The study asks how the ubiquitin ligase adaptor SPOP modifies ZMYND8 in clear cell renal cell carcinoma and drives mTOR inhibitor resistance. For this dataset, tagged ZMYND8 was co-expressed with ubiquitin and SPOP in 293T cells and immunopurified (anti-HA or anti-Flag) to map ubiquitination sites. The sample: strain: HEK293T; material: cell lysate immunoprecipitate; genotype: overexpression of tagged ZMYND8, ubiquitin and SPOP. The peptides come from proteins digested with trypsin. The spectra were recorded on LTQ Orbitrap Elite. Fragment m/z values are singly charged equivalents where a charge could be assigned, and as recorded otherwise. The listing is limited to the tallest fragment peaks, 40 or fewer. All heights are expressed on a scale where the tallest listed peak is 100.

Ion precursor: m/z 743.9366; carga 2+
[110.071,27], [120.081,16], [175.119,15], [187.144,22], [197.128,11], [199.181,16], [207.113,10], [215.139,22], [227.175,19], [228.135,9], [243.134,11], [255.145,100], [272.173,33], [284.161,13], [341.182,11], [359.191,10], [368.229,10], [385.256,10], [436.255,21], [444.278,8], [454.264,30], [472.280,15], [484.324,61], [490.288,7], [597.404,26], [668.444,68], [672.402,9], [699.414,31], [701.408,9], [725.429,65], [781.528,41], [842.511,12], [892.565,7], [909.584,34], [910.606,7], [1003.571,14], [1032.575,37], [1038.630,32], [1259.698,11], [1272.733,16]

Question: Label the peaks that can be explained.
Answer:
| m/z | ion |
|---|---|
| 175.119 | y1 +R |
| 484.324 | y4 +PVL |
| 597.404 | y5 +L |
| 668.444 | y6 +A |
| 781.528 | y7 +L |
| 909.584 | y8 +Q |
| 1038.630 | y9 +E |
| 1272.733 | y11 +SF |
| 215.139 | b2 +LT |
| 892.565 | y8-NH3 |
| 197.128 | b2-H2O |
| 284.161 | b3-H2O |
| 187.144 | a2 |
| 120.081 | imm. F |

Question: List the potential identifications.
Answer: LTSFEQLALPVLR - 0.98

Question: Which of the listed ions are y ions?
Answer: y1, y4, y5, y6, y7, y8, y9 and y11.

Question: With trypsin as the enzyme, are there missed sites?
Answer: The peptide contains none.